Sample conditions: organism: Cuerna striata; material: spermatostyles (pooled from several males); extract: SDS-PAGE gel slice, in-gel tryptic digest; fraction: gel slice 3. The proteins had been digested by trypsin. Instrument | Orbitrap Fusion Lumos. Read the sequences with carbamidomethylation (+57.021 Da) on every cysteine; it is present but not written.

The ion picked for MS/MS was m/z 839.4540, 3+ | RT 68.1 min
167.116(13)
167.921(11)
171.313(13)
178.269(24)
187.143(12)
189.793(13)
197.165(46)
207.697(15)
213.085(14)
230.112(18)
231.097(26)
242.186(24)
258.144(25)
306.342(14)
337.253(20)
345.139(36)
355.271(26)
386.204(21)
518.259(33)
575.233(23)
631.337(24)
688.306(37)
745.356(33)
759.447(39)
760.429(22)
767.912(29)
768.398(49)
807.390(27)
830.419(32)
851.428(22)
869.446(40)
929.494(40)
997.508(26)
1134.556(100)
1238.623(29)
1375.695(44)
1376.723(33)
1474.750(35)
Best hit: KIITETQDIVLQHQTHINEQK (confidence 99%)
Formula: C109H182N32O36 | Calculated monoisotopic mass: 2515.3395 Da | Bonds covered: 11 of 20 | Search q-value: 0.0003 | From protein: Uncharacterized protein (g.14810, A0A1B6EMM2) | Protein positions: 18-38 | Measured neutral mass: 2515.340 Da | Cleavage: one end was not made by the enzyme | Residues the ladder does not order: K1-I2, T4-D8, L11-Q12, N18-K21
Explained peaks:
| m/z | ion |
|---|---|
| 213.085 | int. TE-H2O |
| 230.112 | int. TQ |
| 231.097 | int. TE |
| 242.186 | b(2) |
| 258.144 | y(2)-NH3 |
| 337.253 | b(3)-H2O |
| 345.139 | int. TQD |
| 355.271 | b(3) |
| 386.204 | y(3)-H2O |
| 518.259 | y(4) |
| 631.337 | y(5) |
| 760.429 | b(13)(2+) |
| 768.398 | y(6) |
| 851.428 | y(7)-H2O |
| 869.446 | y(7) |
| 929.494 | b(8) |
| 997.508 | y(8) |
| 1134.556 | y(9) |
| 1375.695 | y(11) |
| 1474.750 | y(12) |